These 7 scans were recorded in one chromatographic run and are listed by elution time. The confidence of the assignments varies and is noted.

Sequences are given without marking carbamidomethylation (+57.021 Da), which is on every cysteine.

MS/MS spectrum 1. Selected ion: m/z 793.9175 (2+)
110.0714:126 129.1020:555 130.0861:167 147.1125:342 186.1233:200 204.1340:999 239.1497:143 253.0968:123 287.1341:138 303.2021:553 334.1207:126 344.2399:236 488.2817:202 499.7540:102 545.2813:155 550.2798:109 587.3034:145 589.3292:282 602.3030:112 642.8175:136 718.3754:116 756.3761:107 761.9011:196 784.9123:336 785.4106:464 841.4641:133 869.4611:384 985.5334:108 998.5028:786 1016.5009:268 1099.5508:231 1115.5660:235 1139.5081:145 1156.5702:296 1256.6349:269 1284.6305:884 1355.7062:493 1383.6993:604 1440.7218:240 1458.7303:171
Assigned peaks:
147.1125: y1 +K
204.1340: y2 +G
303.2021: y3 +V
488.2817: y5 +GQ
589.3292: y6 +T
718.3754: y7 +E
985.5334: y10 +PGL
545.2813: b4
602.3030: b5 +G
756.3761: b7 +PG
869.4611: b8 +L
998.5028: b9 +E
499.7540: b9^2
1099.5508: b10 +T
550.2798: b10^2
1156.5702: b11 +G
1284.6305: b12 +Q
642.8175: b12^2
1383.6993: b13 +V
1440.7218: b14 +G
129.1020: y1-H2O
130.0861: y1-NH3
186.1233: y2-H2O
239.1497: b2-NH3
841.4641: a8
1256.6349: a12
1355.7062: a13
784.9123: p-H2O^2
785.4106: p-NH3^2
287.1341: TGQ internal
Possible identities: {"VRAW[+31.9898]GPGLETGQVGK": "85%", "another sequence or form": "15%"}
Error: -0.5 ppm
Matched intensity: 84%
Bonds covered: 10 of 14
Protein: Filamin-C (FLNC, Q14315)
Residues: 574-588
Measured neutral mass: 1585.820 Da

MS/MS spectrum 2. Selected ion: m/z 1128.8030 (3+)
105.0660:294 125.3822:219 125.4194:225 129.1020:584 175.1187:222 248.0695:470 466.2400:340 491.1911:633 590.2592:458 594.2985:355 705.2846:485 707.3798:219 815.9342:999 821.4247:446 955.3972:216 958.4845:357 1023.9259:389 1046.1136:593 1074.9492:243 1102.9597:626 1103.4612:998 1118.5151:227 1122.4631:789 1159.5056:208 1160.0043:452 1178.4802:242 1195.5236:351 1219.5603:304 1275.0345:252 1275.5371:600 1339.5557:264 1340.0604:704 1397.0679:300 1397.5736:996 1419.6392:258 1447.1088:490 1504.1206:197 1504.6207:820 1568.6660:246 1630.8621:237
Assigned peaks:
175.1187: y1 +R
466.2400: y4 +GSF
594.2985: y5 +Q
707.3798: y6 +I
821.4247: y7 +N
958.4845: y8 +H
1118.5151: y9 +C
1219.5603: y10 +T
1419.6392: y12 +AE
955.3972: y16^2
1023.9259: y17^2 +H
1102.9597: y19^2 +GT
1159.5056: y20^2 +L
1275.0345: y22^2 +CA
1339.5557: y23^2 +E
1397.0679: y24^2 +D
1504.1206: y26^2 +DV
248.0695: b2 +SC
491.1911: b4 +KD
590.2592: b5 +V
705.2846: b6 +D
1178.4802: b10
1122.4631: p-NH3^3
1103.4612: y19^2 iso1
1160.0043: y20^2 iso1
1275.5371: y22^2 iso1
1340.0604: y23^2 iso1
1397.5736: y24^2 iso1
1504.6207: y26^2 iso1
Possible identities: {"SCKDVDECALGTHNCSEAETCHNIQGSFR isolated at M+2": "99%"}
Matched intensity: 74%
Bonds covered: 19 of 28
Protein: Fibulin-2 (FBLN2, P98095)
Residues: 1022-1050
Measured neutral mass: 3383.387 Da (M+2 peak)

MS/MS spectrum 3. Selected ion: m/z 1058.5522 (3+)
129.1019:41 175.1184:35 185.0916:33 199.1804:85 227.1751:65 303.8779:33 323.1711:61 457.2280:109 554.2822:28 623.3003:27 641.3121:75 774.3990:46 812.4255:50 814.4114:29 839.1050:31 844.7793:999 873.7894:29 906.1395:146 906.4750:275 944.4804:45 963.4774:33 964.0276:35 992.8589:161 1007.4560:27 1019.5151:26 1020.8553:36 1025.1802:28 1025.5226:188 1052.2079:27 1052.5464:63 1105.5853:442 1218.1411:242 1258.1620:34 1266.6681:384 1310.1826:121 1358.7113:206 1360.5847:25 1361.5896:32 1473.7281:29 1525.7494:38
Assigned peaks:
175.1184: y1 +R
964.0276: y18^2
1105.5853: y21^2 +PGE
1218.1411: y23^2 +PQ
1266.6681: y24^2 +P
1310.1826: y25^2 +S
1358.7113: y26^2 +P
944.4804: y27^3 +D
1473.7281: y28^2 +D
227.1751: b2 +IL
457.2280: b4 +DD
554.2822: b5 +P
641.3121: b6 +S
963.4774: b9 +PPQ
1258.1620: y24-NH3^2
623.3003: b6-H2O
199.1804: a2
1052.2079: p-H2O^3
1052.5464: p-NH3^3
185.0916: PS internal
323.1711: PPQ internal
Possible identities: {"ILDDPSPPQPGEEKLAALTAGGRVEWAQAR isolated at M+1": "90%"}
Matched intensity: 49%
Bonds covered: 9 of 29
Protein: Carnitine O-palmitoyltransferase 1, muscle isoform (CPT1B, Q92523)
Residues: 367-396
Measured neutral mass: 3172.635 Da (M+1 peak)

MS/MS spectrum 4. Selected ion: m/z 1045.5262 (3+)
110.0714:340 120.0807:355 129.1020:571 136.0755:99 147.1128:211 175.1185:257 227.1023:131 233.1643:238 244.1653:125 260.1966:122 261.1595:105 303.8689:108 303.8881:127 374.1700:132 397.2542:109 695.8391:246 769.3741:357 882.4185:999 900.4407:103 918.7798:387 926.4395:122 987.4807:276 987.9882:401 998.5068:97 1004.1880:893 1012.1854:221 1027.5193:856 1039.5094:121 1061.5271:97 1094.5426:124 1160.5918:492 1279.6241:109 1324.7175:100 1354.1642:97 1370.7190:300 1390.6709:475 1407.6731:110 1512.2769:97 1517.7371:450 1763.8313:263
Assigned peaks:
147.1128: y1 +K
260.1966: y2 +L
397.2542: y3 +H
1027.5193: y8
1390.6709: y11 +PEH
695.8391: y11^2
769.3741: y12^2 +F
1763.8313: y14 +PE
882.4185: y14^2
987.4807: y16^2 +PL
1279.6241: y21^2
261.1595: b2 +LF
1061.5271: b9
1160.5918: b10 +V
1370.7190: b12 +PL
129.1020: y1-H2O
233.1643: a2
1039.5094: p-NH3^3
227.1023: PE internal
374.1700: PEF internal
110.0714: imm(H)
120.0807: imm(F)
987.9882: y16^2 iso1
Possible identities: {"LFSEVENKNVPLPEFPEHPFQEEHLK isolated at M+1": "90%"}
Matched intensity: 67%
Bonds covered: 11 of 25
Protein: Insulin-degrading enzyme (IDE, P14735)
Residues: 274-299
Measured neutral mass: 3133.557 Da (M+1 peak)

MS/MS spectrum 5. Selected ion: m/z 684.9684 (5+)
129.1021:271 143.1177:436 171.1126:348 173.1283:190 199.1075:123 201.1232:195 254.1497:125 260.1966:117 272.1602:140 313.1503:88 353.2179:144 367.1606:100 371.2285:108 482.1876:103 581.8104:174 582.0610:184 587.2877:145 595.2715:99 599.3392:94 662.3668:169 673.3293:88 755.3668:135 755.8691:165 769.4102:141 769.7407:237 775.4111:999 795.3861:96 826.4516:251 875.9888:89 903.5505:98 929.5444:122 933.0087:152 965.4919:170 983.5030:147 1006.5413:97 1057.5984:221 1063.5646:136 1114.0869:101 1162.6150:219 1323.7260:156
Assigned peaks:
260.1966: y2 +LK
903.5505: y8
1323.7260: y12
662.3668: y12^2
826.4516: y15^2 +AEK
875.9888: y16^2 +V
933.0087: y17^2 +N
1006.5413: y18^2 +F
1063.5646: y19^2 +N
1114.0869: y20^2 +T
1162.6150: y21^2 +P
775.4111: y21^3
171.1126: b2 +AV
272.1602: b3 +T
371.2285: b4 +V
599.3392: b6 +ID
983.5030: b10
129.1021: y1-H2O
254.1497: b3-H2O
353.2179: b4-H2O
965.4919: b10-H2O
143.1177: a2
173.1283: VT-CO internal
199.1075: PT internal
201.1232: VT internal
313.1503: PTN internal
673.3293: PTNFNV internal
Possible identities: {"AVTVIDPEGTIPTNFNVAEKPADHSLSEVKLK isolated at M+1": "90%"}
Matched intensity: 73%
Bonds covered: 15 of 31
Protein: Cardiomyopathy-associated protein 5 (CMYA5, Q8N3K9)
Residues: 2213-2244
Measured neutral mass: 3419.806 Da (M+1 peak)

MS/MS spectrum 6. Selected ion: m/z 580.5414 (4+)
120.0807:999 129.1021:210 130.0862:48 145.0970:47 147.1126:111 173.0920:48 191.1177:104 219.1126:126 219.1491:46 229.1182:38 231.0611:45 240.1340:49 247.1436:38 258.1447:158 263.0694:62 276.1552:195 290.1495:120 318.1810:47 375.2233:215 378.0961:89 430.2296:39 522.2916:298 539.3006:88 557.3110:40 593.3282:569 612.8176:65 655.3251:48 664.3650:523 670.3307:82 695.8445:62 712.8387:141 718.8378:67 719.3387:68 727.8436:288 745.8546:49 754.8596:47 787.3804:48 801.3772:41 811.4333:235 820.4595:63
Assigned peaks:
147.1126: y1 +K
276.1552: y2 +E
375.2233: y3 +V
522.2916: y4 +F
593.3282: y5 +A
664.3650: y6 +A
811.4333: y7 +F
173.0920: b2 +AT
754.8596: b12^2
129.1021: y1-H2O
130.0862: y1-NH3
258.1447: y2-H2O
557.3110: b9-H2O^2
745.8546: b12-H2O^2
145.0970: a2
191.1177: FA-CO internal
219.1126: FA internal
219.1491: FV-CO internal
229.1182: VE internal
231.0611: DD internal
247.1436: FV internal
263.0694: M[+15.9949]D internal
290.1495: FAA internal
318.1810: AFV internal
378.0961: M[+15.9949]DD internal
120.0807: imm(F)
Possible identities: {"ATK[+162.0528]EQLKAVM[+15.9949]DDFAAFVEK": "45%", "ATKEQLK[+162.0528]AVM[+15.9949]DDFAAFVEK": "40%", "another sequence or form": "15%"}
These differ only in where the modification sits.
Protein: Albumin (ALB, P02768)
Residues: 563-581
Measured neutral mass: 2318.136 Da

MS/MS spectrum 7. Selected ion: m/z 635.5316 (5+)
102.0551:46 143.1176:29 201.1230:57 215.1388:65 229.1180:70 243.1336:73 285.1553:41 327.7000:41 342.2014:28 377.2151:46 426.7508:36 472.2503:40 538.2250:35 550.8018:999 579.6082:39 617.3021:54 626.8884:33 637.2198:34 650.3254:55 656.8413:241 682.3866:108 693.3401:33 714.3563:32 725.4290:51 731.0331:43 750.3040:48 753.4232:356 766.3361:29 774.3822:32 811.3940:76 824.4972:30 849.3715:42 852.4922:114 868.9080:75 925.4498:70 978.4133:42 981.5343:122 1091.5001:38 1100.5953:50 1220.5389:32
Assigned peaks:
1100.5953: y9
550.8018: y9^2
656.8413: y11^2 +PD
714.3563: y12^2 +D
811.3940: y14^2 +GH
868.9080: y15^2 +D
579.6082: y15^3
925.4498: y16^2 +L
617.3021: y16^3
650.3254: y17^3 +V
693.3401: y18^3 +E
731.0331: y19^3 +L
472.2503: b4
285.1553: b5^2 +P
682.3866: b6 +L
753.4232: b7 +A
377.2151: b7^2
852.4922: b8 +V
426.7508: b8^2
981.5343: b9 +E
725.4290: a7
824.4972: a8
201.1230: VE-CO internal
215.1388: EL-CO internal
229.1180: VE internal
243.1336: EL internal
342.2014: VEL internal
102.0551: imm(E)
Possible identities: {"DVRTPLAVELEVLDGHDPDPGRLLCQTR isolated at M+2": "99%"}
Matched intensity: 87%
Bonds covered: 14 of 27
Protein: Acyl-coenzyme A thioesterase 2, mitochondrial (ACOT2, P49753)
Residues: 159-186
Measured neutral mass: 3172.622 Da (M+2 peak)

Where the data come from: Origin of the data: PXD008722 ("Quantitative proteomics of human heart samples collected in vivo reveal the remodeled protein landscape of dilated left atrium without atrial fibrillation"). Origin (species): Homo sapiens. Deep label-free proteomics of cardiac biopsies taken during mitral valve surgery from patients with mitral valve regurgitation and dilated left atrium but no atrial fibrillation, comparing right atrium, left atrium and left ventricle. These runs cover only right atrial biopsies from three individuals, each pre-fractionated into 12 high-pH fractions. The sample: material: right atrium biopsy; clinical group: mitral valve regurgitation; fraction: 9. Enzyme used for proteolysis: trypsin. The instrument was Q Exactive, and the fragmentation method was HCD.